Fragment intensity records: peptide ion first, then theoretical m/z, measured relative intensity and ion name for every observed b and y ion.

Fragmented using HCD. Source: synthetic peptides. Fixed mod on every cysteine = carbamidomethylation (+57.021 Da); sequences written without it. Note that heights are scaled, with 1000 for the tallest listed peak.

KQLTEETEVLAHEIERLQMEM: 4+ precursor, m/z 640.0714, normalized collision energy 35
150.058,1000 "y1"
257.161,100 "b2"
279.101,50 "y2"
365.193,10 "b6(2+)"
370.245,140 "b3"
410.141,20 "y3"
415.716,30 "b7(2+)"
471.293,60 "b4"
480.238,20 "b8(2+)"
586.314,10 "b10(2+)"
600.335,160 "b5"
610.303,10 "y15(3+)"
636.334,40 "b16(3+)"
658.310,90 "y10(2+)"
690.362,30 "b12(2+)"
693.829,20 "y11(2+)"
716.715,100 "b18(3+)"
729.378,120 "b6"
750.371,30 "y12(2+)"
754.883,20 "b13(2+)"
760.395,30 "b19(3+)"
799.905,30 "y13(2+)"
803.409,30 "b20(3+)"
807.385,30 "y6"
830.425,50 "b7"
914.950,20 "y15(2+)"
936.428,30 "y7"
959.468,90 "b8"
1010.539,70 "b17(2+)"
1049.512,60 "y8"
1058.536,40 "b9"
1074.568,30 "b18(2+)"
1171.620,10 "b10"
1178.554,50 "y9"

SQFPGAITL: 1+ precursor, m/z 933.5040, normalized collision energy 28
216.098,150 "b2"
233.150,20 "y2"
346.234,10 "y3"
363.166,80 "b3"
460.219,10 "b4"
517.241,20 "b5"
571.345,1000 "y6"
588.278,220 "b6"
701.362,250 "b7"
718.413,270 "y7"
802.409,70 "b8"

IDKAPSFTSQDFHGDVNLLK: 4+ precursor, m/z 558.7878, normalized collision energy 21
147.113,34 "y1"
229.118,102 "b2"
260.197,11 "y2"
306.671,57 "b6(2+)"
380.205,148 "b7(2+)"
428.250,45 "b4"
430.729,205 "b8(2+)"
448.253,23 "y8(2+)"
458.233,80 "y12(3+)"
474.245,34 "b9(2+)"
491.916,273 "y13(3+)"
521.788,295 "y9(2+)"
540.939,114 "y14(3+)"
579.301,80 "y10(2+)"
586.392,11 "y5"
595.788,68 "b11(2+)"
602.300,34 "y16(3+)"
612.335,159 "b6"
625.979,23 "y17(3+)"
643.330,193 "y11(2+)"
668.678,239 "y18(3+)"
686.846,989 "y12(2+)"
707.020,1000 "y19(3+)"
737.370,920 "y13(2+)"
758.441,57 "y7"
759.404,205 "b7"
810.904,102 "y14(2+)"
854.420,34 "y15(2+)"
860.451,34 "b8"
895.500,23 "y8"
902.947,102 "y16(2+)"
930.432,23 "b17(2+)"
938.465,45 "y17(2+)"
986.974,23 "b18(2+)"

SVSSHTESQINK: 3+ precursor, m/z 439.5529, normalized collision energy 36
147.113,430 "y1"
187.108,480 "b2"
261.156,1000 "y2"
374.240,240 "y3"
472.209,50 "b9(2+)"
478.743,440 "y8(2+)"
502.298,40 "y4"
522.259,110 "y9(2+)"
565.775,190 "y10(2+)"
589.330,260 "y5"
718.373,220 "y6"
728.321,30 "b7"
819.421,640 "y7"
956.480,70 "y8"

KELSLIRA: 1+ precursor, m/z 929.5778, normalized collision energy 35
246.156,180 "y2"
258.145,110 "b2"
359.240,110 "y3"
371.229,270 "b3"
458.261,160 "b4"
472.324,90 "y4"
559.356,70 "y5"
571.345,410 "b5"
672.440,1000 "y6"
684.429,330 "b6"
840.530,420 "b7"

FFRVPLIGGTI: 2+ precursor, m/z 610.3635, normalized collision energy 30
132.102,210 "y1"
233.150,390 "y2"
290.171,50 "y3"
324.187,30 "b5(2+)"
347.193,20 "y4"
380.729,40 "b6(2+)"
437.271,50 "b7(2+)"
451.245,200 "b3"
460.277,80 "y5"
465.782,60 "b8(2+)"
494.292,110 "b9(2+)"
544.816,90 "b10(2+)"
550.314,230 "b4"
647.366,40 "b5"
670.413,120 "y7"
760.450,530 "b6"
873.535,1000 "b7"
925.583,60 "y9"
930.556,440 "b8"
987.577,520 "b9"
1088.625,170 "b10"

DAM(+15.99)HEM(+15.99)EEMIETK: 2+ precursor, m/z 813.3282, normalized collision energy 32
147.113,360 "y1"
187.071,90 "b2"
248.160,1000 "y2"
377.203,330 "y3"
471.166,200 "b4"
490.287,170 "y4"
503.168,140 "b8(2+)"
568.688,130 "b9(2+)"
600.208,210 "b5"
621.328,150 "y5"
646.779,300 "y10(2+)"
720.296,140 "y11(2+)"
747.244,80 "b6"
750.370,90 "y6"
876.286,90 "b7"
1005.329,230 "b8"
1026.448,90 "y8"
1136.369,280 "b9"
1155.491,70 "y9"
1249.453,80 "b10"
1292.550,100 "y10"
1378.496,130 "b11"

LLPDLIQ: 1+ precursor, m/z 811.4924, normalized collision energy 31
147.076,100 "y1"
227.175,120 "b2"
260.160,140 "y2"
439.255,1000 "b4"
552.339,450 "b5"
585.324,710 "y5"
665.423,110 "b6"
698.408,50 "y6"

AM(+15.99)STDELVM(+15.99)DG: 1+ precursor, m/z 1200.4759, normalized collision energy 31
219.080,600 "b2"
306.112,230 "b3"
338.102,1000 "y3"
437.170,490 "y4"
522.186,320 "b5"
550.254,270 "y5"
651.229,690 "b6"
764.313,740 "b7"
863.382,580 "b8"

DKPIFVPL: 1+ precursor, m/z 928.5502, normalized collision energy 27
229.155,50 "y2"
244.129,30 "b2"
328.223,10 "y3"
341.182,10 "b3"
454.266,70 "b4"
601.334,130 "b5"
685.428,70 "y6"
700.403,1000 "b6"
797.456,20 "b7"
813.523,10 "y7"